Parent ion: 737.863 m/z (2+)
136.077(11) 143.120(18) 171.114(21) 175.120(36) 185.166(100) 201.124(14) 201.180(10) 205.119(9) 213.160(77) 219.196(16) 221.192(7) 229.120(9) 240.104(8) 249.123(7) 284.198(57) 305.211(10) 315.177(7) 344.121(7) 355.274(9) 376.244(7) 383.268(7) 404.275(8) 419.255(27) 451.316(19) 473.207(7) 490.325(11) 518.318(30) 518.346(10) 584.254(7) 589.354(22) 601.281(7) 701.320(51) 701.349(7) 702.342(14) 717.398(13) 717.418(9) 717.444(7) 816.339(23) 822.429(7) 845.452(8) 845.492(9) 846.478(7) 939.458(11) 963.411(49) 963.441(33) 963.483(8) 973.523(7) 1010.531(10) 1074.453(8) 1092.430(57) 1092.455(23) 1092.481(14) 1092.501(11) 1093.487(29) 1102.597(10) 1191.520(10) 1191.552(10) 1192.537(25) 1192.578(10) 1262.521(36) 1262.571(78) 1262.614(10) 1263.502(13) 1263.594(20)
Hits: {"VIAVEFDTFYDR": "99%"}
Modifications: none; Formula: C69H99N15O21; Backbone bonds with an ion: 7 of 11; Protein match: Lectin (Ahy_B09g098987, A0A444XSL0); Protein's organism: Arachis hypogaea; Precursor neutral mass: 1473.711 Da
Fragment assignments: 175.120 y1, 701.320 y5, 816.339 y6, 963.411 y7, 1092.455 y8, 1191.520 y9, 1262.571 y10, 213.160 b2, 284.198 b3, 383.268 b4, 473.207 y7-H2O^2, 1074.453 y8-H2O, 185.166 a2, 171.114 int AV, 249.123 int TF, 136.077 Imm-Y

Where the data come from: Sample species: Arachis hypogaea. Sample details: run type: fraction series; material: shell; extract: high-pH reversed-phase peptide fraction; itraq channels: mixed treatment conditions. Proteolysis was carried out with trypsin. Note that the instrument was TripleTOF 5600.